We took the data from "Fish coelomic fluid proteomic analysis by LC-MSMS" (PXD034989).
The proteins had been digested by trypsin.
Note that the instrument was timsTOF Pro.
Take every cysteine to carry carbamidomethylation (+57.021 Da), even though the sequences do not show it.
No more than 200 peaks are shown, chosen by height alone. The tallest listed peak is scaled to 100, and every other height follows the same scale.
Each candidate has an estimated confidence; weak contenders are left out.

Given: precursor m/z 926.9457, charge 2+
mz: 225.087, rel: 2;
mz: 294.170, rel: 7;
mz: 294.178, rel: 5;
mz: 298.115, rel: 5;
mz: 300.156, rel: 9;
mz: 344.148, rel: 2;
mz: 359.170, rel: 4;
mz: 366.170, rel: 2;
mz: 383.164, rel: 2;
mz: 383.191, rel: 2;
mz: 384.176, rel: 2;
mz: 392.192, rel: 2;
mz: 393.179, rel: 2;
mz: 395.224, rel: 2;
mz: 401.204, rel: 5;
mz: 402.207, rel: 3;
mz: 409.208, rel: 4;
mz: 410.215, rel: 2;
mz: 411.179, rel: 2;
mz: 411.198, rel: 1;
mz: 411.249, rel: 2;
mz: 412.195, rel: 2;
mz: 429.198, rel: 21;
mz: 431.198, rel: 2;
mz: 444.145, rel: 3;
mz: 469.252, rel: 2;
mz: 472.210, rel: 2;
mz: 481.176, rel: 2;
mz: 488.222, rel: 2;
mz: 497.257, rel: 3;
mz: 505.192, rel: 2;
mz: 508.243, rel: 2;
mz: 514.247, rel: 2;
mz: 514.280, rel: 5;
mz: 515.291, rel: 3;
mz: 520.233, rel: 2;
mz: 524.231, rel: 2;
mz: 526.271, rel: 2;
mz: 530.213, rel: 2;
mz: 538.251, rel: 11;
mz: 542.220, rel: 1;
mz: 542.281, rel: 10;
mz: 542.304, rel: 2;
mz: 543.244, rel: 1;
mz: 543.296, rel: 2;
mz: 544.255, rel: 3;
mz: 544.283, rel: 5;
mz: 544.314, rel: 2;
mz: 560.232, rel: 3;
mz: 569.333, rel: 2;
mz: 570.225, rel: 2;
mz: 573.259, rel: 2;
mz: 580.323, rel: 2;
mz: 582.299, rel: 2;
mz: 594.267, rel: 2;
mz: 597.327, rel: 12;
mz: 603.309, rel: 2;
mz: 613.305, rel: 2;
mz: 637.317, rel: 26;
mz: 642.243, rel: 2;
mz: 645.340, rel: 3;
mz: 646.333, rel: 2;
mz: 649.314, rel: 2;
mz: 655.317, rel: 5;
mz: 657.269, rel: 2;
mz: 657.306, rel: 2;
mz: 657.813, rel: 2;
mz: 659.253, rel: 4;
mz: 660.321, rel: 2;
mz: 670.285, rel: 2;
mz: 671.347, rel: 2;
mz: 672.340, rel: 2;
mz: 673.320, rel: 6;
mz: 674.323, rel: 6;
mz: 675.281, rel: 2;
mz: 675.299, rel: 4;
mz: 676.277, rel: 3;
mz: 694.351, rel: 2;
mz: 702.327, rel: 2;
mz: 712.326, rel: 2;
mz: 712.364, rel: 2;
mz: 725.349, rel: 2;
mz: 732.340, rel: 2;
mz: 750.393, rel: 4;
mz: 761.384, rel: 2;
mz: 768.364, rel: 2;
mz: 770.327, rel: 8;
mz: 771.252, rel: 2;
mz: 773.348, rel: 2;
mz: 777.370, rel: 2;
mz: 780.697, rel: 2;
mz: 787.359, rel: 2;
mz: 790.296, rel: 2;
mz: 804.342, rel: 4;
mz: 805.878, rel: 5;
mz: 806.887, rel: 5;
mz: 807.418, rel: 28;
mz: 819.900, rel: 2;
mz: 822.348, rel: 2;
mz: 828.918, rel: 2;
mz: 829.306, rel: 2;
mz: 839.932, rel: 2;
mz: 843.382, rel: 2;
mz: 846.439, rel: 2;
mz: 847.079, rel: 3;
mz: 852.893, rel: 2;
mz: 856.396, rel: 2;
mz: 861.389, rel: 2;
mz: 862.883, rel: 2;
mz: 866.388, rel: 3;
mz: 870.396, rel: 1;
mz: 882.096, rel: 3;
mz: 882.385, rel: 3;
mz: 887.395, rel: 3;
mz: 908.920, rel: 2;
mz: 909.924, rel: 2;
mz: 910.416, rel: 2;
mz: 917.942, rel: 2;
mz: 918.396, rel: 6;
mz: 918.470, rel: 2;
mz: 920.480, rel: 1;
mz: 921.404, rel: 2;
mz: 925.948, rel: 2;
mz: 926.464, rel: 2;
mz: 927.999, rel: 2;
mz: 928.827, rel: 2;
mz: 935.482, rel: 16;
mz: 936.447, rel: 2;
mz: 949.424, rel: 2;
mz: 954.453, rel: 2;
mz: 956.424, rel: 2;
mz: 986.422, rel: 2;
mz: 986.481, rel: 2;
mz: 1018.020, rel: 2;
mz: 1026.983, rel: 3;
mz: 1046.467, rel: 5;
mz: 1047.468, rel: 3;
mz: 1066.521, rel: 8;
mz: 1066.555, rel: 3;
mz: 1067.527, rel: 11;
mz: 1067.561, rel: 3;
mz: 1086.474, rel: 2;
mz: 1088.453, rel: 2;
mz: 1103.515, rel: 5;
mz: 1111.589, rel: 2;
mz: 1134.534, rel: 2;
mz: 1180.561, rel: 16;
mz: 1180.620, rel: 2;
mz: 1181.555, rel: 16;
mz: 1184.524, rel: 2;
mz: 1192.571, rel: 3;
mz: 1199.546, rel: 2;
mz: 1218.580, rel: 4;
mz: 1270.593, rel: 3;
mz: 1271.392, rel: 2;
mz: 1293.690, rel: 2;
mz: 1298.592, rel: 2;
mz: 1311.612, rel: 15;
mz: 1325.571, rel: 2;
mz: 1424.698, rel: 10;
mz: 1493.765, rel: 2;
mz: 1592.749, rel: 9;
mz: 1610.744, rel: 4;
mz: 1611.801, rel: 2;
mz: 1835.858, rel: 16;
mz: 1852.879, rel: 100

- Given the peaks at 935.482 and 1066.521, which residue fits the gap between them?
  Observed 131.039, residue mass 131.040, matched to methionine (M).

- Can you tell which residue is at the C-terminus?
  K, that is, lysine.

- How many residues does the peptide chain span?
  16 residues long.

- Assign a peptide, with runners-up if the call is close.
  LEGELMNMQGLVEDFK, 0.99

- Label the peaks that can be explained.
  294.178  y2
409.208  y3
538.251  y4
637.317  y5
750.393  y6
807.418  y7
935.482  y8
1066.521  y9
1180.561  y10
1311.612  y11
1424.698  y12
777.370  y13²⁺
1610.744  y14
805.878  y14²⁺
870.396  y15²⁺
300.156  b3
429.198  b4
542.281  b5
673.320  b6
787.359  b7
918.396  b8
1046.467  b9
520.233  y4-H2O
918.470  y8-NH3
768.364  y13-H2O²⁺
1592.749  y14-H2O
861.389  y15-H2O²⁺
411.179  b4-H2O
655.317  b6-H2O
770.327  b7-NH3
1086.474  b10-NH3
1199.546  b11-NH3
1298.592  b12-NH3
401.204  a4
917.942  prec-H2O²⁺
1852.879  prec
431.198  int(GELM)
505.192  int(MNMQ)
410.215  y3+i
1047.468  b9+i
1181.555  y10+i

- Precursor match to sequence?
  By calculation the m/z is 926.9446, which means an error of +1.2 ppm.

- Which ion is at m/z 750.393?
  The peak at m/z 750.393 is y6: the last 6 residues (LVEDFK), charge 1+.

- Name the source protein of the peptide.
  Keratin 5 (A0A8C7UKQ5, Oncorhynchus mykiss), residues 714 to 729 (not unique: other genes encoding it, 8).

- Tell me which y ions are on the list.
  y2, y3, y4, y5, y6, y7, y8, y9, y10, y11, y12, y13, y14 and y15.